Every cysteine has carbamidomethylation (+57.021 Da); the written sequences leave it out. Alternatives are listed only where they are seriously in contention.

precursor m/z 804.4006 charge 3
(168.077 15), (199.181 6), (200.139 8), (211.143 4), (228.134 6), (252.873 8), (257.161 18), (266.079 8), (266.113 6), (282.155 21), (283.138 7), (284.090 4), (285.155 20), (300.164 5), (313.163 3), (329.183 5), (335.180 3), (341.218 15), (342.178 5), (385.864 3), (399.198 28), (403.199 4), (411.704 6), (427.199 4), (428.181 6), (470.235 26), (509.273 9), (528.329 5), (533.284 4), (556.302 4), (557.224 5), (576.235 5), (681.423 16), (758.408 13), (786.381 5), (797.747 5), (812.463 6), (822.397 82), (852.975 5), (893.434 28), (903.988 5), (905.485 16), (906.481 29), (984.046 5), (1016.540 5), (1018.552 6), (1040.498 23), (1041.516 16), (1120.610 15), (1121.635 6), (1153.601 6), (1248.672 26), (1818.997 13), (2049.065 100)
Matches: {"(carb)-AGLGGALSGEGPFTIFAPTDGAFSK": "weak, 40%"}
Precursor neutral mass: 2410.180 Da
Identified fragments: 822.40 [y(8)] | 893.43 [y(9)] | 399.20 [b(5)] | 470.24 [b(6)] | 1040.50 [y(10)] | 285.16 [b(3)] | 257.16 [a(3)] | 509.27 [y(5)] | 411.70 [y(8)++] | 1153.60 [y(11)] | 228.13 [internal-GLG] | 342.18 [b(4)] | 329.18 [internal-GALS] | 403.20 [internal-GPFT]

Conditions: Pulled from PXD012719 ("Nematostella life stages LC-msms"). Taxonomy: Nematostella vectensis. Proteins were digested with trypsin. Analysis was carried out on Q Exactive. Where isotope peaks gave a fragment's charge, it was converted to its singly charged m/z.